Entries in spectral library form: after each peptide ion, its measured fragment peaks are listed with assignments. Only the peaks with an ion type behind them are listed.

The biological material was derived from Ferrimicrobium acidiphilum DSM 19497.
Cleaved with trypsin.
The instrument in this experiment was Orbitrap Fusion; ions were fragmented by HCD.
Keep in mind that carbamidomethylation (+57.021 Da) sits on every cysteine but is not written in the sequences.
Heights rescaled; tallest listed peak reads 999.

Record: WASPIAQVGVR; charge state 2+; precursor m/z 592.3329
158.095 78 <y1-NH3> | 159.091 163 <W immonium> | 175.119 97 <y1> |
230.129 162 <a2> | 258.125 182 <b2> | 298.178 81 <int SPI> |
299.173 88 <int AQV> | 345.157 158 <b3> | 420.261 265 <y8²⁺> |
430.277 76 <y4> | 454.771 186 <y9-H2O²⁺> | 463.777 122 <y9²⁺> |
558.335 141 <y5> | 629.375 594 <y6> | 742.461 226 <y7> |
839.513 999 <y8> | 926.546 813 <y9> | 997.580 313 <y10>
Confidence: secure, 99%